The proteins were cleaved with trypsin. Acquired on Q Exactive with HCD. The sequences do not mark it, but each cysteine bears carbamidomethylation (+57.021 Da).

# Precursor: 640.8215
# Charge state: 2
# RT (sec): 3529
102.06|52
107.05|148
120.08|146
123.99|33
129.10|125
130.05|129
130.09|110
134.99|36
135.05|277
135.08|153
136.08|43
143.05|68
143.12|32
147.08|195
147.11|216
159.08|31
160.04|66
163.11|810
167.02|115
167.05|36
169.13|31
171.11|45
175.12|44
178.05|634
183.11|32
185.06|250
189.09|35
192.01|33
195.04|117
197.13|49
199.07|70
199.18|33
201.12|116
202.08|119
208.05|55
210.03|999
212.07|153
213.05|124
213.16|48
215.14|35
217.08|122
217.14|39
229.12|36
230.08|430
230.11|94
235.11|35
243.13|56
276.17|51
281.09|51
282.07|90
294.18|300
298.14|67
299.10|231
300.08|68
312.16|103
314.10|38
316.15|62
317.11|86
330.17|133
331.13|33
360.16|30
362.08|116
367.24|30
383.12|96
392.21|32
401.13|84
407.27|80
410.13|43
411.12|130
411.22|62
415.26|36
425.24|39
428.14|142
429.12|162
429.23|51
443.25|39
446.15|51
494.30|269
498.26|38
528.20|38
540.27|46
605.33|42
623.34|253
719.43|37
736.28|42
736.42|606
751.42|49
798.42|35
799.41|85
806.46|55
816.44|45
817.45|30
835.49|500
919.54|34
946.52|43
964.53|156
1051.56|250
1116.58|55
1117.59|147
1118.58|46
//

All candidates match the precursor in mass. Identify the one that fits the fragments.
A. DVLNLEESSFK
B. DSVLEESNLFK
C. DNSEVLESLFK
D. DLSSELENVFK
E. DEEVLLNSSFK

Answer: C
b and y ions with a match: 2 for A, 3 for B, 12 for C, 4 for D and 2 for E.

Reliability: 99%
Fragment ions: 147.11 (y1), 294.18 (y2), 407.27 (y3), 494.30 (y4), 623.34 (y5), 736.42 (y6), 835.49 (y7), 964.53 (y8), 1051.56 (y9), 230.08 (b2), 317.11 (b3), 446.15 (b4), 129.10 (y1-H2O), 130.09 (y1-NH3), 276.17 (y2-H2O), 605.33 (y5-H2O), 946.52 (y8-H2O), 212.07 (b2-H2O), 213.05 (b2-NH3), 299.10 (b3-H2O), 300.08 (b3-NH3), 428.14 (b4-H2O), 429.12 (b4-NH3), 528.20 (b5-NH3), 202.08 (a2), 298.14 (internal SEV-H2O), 312.16 (internal LES-H2O), 316.15 (internal SEV), 330.17 (internal LES), 331.13 (internal NSE), 429.23 (internal SEVL), 102.06 (Imm-E), 120.08 (Imm-F)